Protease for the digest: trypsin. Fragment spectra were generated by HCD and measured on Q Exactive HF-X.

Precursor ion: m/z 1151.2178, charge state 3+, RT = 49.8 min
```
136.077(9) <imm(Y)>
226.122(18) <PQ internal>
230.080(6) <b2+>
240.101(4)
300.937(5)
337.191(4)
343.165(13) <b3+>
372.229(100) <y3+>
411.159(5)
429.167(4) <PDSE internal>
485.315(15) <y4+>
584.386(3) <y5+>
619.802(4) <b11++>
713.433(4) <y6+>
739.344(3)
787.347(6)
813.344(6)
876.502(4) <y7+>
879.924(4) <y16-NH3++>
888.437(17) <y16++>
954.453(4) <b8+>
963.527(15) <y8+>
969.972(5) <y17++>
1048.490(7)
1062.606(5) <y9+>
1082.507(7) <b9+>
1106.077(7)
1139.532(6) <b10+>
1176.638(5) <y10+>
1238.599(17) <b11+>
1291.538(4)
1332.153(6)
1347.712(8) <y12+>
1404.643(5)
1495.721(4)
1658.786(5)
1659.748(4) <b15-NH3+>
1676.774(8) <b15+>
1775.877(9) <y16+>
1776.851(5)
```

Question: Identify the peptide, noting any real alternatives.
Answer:
1. NDIITEHMQGVSTSYPDSEGNNVSYEVIPQK - 0.99

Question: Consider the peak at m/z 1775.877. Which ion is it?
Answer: It is y16+ at m/z 1775.877: the last 16 residues (PDSEGNNVSYEVIPQK), charge 1+.

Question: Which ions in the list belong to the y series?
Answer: y3, y4, y5, y6, y7, y8, y9, y10, y12, y16 and y17.